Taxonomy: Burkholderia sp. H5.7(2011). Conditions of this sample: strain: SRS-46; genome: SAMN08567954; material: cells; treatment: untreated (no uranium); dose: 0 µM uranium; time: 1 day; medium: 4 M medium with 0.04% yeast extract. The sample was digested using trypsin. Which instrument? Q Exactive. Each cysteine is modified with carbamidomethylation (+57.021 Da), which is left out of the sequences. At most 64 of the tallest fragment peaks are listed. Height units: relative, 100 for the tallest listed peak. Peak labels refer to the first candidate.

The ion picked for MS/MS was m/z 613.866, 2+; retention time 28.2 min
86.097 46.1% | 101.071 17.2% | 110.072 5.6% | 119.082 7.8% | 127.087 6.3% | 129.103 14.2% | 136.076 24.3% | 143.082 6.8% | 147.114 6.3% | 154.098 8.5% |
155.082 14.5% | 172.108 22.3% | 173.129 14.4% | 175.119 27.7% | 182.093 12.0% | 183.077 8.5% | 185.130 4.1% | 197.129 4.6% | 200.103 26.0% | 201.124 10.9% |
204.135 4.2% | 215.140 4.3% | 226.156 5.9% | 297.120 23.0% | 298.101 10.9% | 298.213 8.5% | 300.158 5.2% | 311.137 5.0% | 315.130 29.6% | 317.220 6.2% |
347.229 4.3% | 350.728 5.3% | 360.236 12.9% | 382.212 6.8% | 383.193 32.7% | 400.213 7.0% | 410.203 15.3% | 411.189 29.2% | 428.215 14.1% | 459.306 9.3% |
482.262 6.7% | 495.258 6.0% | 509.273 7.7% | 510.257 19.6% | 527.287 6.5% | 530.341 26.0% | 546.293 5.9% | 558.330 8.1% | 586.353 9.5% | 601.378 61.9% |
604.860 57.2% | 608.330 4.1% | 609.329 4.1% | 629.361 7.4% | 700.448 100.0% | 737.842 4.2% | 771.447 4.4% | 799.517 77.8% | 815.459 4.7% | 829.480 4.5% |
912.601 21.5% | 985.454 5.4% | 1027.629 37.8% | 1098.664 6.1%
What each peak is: 175.12: y1 +R; 360.24: y3 +GK; 459.31: y4 +V; 530.34: y5 +A; 601.38: y6 +A; 700.45: y7 +V; 350.73: y7^2+; 799.52: y8 +V; 912.60: y9 +I; 1027.63: y10 +D; 1098.66: y11 +A; 200.10: b2 +QA; 315.13: b3 +D; 428.22: b4 +I; 527.29: b5 +V; 182.09: b2-H2O; 183.08: b2-NH3; 297.12: b3-H2O; 298.10: b3-NH3; 410.20: b4-H2O; 411.19: b4-NH3; 509.27: b5-H2O; 510.26: b5-NH3; 609.33: b6-NH3; 101.07: a1; 172.11: a2; 604.86: precursor-H2O^2+; 143.08: internal AA; 300.16: internal ADI; 86.10: immonium L/I
Possible sequences:
1. QADIVVAAVGKR 0.99
Modifications: none; Elemental formula: C53H95N17O16; Matched intensity: 73%; Backbone bonds with an ion: 10 of 11; Precursor neutral mass: 1225.717 Da; Residues the ladder does not order: G10-K11